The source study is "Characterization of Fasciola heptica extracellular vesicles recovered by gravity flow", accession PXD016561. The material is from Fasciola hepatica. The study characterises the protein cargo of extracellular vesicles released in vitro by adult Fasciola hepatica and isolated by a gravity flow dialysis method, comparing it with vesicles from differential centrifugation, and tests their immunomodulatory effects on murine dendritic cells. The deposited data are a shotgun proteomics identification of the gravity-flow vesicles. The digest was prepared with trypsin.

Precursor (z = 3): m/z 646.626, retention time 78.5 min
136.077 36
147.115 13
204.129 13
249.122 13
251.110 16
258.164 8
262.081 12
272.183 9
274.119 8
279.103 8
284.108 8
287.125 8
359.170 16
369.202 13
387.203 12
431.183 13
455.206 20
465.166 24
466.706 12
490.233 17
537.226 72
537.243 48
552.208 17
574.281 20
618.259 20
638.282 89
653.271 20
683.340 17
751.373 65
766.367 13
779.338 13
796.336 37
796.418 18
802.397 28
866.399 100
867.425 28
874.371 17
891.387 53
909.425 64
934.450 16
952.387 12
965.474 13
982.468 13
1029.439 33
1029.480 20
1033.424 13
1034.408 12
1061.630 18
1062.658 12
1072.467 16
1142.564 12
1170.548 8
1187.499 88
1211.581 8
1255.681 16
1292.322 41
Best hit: FTQGTTC(+57.02)LYDITGM(+15.99)EGK
Chance of being right: 0.99
Alternatives: n/a
Formula: C82H128N20O30S2; Calculated monoisotopic mass: 1936.8547 Da; From protein: CUB domain-containing protein (D915_006522, A0A4E0R7B9); Position in protein: 109-125; Residues whose order the peaks leave open: F1-T2, Q3-C7, G13-G16
Annotation: 147.12 is y1 | 537.23 is y5 | 638.28 is y6 | 751.37 is y7 | 866.40 is y8 | 1029.44 is y9 | 249.12 is b2 | 796.34 is b7 | 909.43 is b8 | 1072.47 is b9 | 1187.50 is b10 | 574.28 is y6-64 | 802.40 is y8-64 | 359.17 is b3-18 | 891.39 is b8-18 | 552.21 is internal-C(+57.02)LYD | 136.08 is imm(Y)